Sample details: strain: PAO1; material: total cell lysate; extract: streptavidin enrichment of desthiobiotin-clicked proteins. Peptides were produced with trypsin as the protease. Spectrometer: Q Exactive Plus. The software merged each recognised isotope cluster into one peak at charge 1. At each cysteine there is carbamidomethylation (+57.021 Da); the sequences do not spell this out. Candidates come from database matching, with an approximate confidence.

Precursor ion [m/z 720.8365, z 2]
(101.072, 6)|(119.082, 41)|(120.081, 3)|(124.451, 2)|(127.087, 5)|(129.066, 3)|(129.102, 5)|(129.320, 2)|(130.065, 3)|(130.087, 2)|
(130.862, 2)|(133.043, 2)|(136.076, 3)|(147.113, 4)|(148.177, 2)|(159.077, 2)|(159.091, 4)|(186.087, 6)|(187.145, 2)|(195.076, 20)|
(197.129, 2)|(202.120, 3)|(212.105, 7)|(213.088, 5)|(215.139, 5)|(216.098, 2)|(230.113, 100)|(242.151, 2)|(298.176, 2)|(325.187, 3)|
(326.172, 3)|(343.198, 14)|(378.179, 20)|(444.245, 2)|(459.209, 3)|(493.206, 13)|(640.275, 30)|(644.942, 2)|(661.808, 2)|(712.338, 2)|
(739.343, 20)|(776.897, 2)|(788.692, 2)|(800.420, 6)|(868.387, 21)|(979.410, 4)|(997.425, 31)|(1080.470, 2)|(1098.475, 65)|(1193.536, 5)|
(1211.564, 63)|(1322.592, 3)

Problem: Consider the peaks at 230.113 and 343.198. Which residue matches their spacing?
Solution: Gap: 113.085 | Match: leucine or isoleucine (L/I) | Residue mass: 113.084

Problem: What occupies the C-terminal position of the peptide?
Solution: The residue is lysine (K).

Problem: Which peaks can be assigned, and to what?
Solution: 147.113 = y1 +K; 378.179 = y3 +CA; 493.206 = y4 +D; 640.275 = y5 +F; 739.343 = y6 +V; 868.387 = y7 +E; 997.425 = y8 +E; 1098.475 = y9 +T; 1211.564 = y10 +L; 230.113 = b2 +TQ; 343.198 = b3 +L; 444.245 = b4 +T; 129.102 = y1-18; 130.087 = y1-17; 979.410 = y8-18; 1080.470 = y9-18; 1193.536 = y10-18; 1322.592 = y11-17; 661.808 = y11-17^2; 212.105 = b2-18; 213.088 = b2-17; 325.187 = b3-18; 326.172 = b3-17; 202.120 = a2; 187.145 = int(LT-28); 197.129 = int(LT-18); 215.139 = int(LT); 242.151 = int(QL); 459.209 = int(TEEV); 101.072 = Imm-Q; 120.081 = Imm-F; 133.043 = Imm-C(cam)

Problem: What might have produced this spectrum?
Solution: TQLTEEVFDCAK (99%)

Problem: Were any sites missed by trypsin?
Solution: No missed cleavages.